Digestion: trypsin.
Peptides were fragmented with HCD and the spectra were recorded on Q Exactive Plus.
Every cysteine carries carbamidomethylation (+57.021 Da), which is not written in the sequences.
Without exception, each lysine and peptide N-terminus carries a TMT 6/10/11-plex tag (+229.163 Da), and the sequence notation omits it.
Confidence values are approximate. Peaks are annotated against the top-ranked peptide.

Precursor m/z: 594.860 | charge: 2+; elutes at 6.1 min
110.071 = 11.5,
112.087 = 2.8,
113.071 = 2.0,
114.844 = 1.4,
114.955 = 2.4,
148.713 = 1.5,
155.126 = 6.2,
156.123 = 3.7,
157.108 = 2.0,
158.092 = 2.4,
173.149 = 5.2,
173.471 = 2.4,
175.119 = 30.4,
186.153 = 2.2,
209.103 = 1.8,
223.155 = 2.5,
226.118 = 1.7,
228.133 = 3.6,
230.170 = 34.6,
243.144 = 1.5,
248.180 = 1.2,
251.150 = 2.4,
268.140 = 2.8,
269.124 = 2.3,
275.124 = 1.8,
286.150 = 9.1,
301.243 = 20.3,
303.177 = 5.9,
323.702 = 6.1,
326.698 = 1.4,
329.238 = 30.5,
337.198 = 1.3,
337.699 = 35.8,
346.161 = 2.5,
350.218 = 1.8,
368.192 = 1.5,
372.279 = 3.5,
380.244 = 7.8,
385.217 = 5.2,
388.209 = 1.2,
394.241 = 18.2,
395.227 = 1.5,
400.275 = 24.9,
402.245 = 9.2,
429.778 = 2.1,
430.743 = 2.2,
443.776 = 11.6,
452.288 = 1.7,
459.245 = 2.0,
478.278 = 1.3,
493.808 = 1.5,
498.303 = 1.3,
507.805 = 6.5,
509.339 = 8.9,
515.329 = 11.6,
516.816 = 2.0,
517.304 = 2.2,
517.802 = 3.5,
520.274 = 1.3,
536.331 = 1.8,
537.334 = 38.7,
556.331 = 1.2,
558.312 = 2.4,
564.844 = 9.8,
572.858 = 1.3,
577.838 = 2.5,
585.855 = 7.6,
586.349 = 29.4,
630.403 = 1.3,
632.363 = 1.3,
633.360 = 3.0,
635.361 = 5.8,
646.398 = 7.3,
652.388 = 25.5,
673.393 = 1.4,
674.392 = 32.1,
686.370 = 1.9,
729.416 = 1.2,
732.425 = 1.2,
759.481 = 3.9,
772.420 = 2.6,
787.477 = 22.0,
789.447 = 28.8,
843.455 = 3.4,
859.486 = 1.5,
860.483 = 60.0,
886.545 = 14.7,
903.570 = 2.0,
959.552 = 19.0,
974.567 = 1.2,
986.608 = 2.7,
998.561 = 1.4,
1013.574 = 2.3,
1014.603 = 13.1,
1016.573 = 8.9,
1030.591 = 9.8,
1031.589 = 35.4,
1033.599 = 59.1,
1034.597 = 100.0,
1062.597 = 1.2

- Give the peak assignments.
  110.07 (immonium H), 112.09 (immonium R-NH3), 157.11 (y1-H2O), 158.09 (y1-NH3), 175.12 (y1), 209.10 (int. AH), 223.16 (int. HI-CO), 228.13 (int. VQ), 230.17 (whole tag), 251.15 (int. HI), 275.12 (int. HH), 286.15 (y2-NH3), 301.24 (a1), 303.18 (y2), 326.70 (y5 2+), 329.24 (b1), 337.70 (b4 2+), 346.16 (int. AHH), 350.22 (int. HIV), 372.28 (a2), 385.22 (y3-NH3), 388.21 (int. HHI), 394.24 (b5 2+), 395.23 (y6 2+), 400.28 (b2), 402.25 (y3), 430.74 (y7 2+), 443.78 (b6 2+), 459.25 (int. AHHI), 478.28 (int. HIVQ), 498.30 (y4-NH3), 507.81 (b7 2+), 509.34 (a3), 515.33 (y4), 537.33 (b3), 585.86 (prec-H2O 2+), 586.35 (prec-NH3 2+), 635.36 (y5-NH3), 646.40 (a4), 652.39 (y5), 674.39 (b4), 759.48 (a5), 772.42 (y6-NH3), 787.48 (b5), 789.45 (y6), 843.46 (y7-NH3), 860.48 (y7), 886.55 (b6), 986.61 (a7), 1014.60 (b7)

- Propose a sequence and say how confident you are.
  VAHHIVQR
Estimated confidence: 0.99

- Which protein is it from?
  acetylornithine transaminase (CTHT_0015760, G0S227, Chaetomium thermophilum), residues 345 to 352.

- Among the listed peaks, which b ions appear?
  b1, b2, b3, b4, b5, b6 and b7.

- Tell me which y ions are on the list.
  y1, y2, y3, y4, y5, y6 and y7.

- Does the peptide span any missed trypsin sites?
  There are none.